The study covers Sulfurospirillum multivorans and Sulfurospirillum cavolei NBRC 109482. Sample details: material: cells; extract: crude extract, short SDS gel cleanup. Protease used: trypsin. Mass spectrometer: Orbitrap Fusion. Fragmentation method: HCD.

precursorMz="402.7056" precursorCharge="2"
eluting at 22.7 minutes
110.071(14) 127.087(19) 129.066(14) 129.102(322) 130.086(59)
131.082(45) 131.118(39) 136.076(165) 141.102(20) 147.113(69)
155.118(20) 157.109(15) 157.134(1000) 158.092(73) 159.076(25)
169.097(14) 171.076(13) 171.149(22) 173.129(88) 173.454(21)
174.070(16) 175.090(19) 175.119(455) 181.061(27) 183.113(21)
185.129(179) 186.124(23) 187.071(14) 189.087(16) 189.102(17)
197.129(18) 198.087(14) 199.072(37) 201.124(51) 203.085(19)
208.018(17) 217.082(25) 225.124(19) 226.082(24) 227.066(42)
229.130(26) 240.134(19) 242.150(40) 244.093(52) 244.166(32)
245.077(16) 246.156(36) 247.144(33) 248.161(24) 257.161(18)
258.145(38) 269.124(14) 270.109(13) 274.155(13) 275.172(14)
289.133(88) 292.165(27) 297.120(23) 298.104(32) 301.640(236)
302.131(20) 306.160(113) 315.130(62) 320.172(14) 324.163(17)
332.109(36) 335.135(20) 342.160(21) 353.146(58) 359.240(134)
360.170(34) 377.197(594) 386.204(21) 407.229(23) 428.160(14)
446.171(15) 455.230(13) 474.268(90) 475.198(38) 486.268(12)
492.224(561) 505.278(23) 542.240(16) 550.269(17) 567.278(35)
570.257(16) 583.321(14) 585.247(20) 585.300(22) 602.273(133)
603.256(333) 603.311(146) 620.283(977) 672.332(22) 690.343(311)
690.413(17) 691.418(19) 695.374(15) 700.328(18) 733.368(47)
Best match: ALQDAMR
Confidence in the match: 0.99
Other contenders: none
PTMs: none; Chemical formula: C32H57N11O11S; Intensity explained: 64%; Backbone bonds with an ion: 6 of 6; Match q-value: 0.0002; Order not fixed by the main ion series: none
Interpreted peaks: 175.119 (y1) | 306.160 (y2) | 377.197 (y3) | 492.224 (y4) | 620.283 (y5) | 733.368 (y6) | 185.129 (b2) | 157.109 (y1-18) | 158.092 (y1-17) | 289.133 (y2-17) | 360.170 (y3-17) | 475.198 (y4-17) | 602.273 (y5-18) | 603.256 (y5-17) | 301.640 (y5-18^2) | 302.131 (y5-17^2) | 157.134 (a2) | 159.076 (DA-28 internal) | 175.090 (AM-28 internal) | 187.071 (DA internal) | 203.085 (AM internal) | 242.150 (LQ internal) | 244.093 (QD internal) | 315.130 (QDA internal) | 446.171 (QDAM internal)
Further peaks fit a co-eluting peptide: LSEDLAR, 2+, precursor 402.22. Ions: 201.124 (b2) | 246.156 (y2) | 359.240 (y3) | 474.268 (y4) | 603.311 (y5) | 690.343 (y6)